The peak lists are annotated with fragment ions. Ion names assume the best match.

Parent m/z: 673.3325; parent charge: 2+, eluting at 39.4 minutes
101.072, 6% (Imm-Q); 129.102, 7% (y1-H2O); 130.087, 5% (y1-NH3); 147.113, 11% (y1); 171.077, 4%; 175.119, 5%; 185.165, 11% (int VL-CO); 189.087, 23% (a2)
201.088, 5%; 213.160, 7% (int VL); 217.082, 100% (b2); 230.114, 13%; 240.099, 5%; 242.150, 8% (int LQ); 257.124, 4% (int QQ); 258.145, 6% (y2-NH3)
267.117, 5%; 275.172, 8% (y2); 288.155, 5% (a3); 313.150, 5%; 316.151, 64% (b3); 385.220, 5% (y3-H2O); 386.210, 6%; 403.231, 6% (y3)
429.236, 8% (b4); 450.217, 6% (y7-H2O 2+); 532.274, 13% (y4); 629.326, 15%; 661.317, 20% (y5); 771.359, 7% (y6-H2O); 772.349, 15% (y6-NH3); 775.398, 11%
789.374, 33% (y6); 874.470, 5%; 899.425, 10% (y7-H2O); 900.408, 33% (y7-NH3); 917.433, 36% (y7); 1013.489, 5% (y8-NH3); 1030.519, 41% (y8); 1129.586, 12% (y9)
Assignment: SEVLQQEEQQK
Match probability: 0.99
Modified residues: none
Bond coverage: 9 of 10
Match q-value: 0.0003
Neutral mass: 1344.650 Da
Order not fixed by the main ion series: S1-E2

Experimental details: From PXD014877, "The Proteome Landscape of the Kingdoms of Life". Sample details: organism: Gallus gallus; fraction: high-pH fraction 7. The enzyme used for digestion was trypsin. Instrument used: Q Exactive. Fragmentation used: HCD.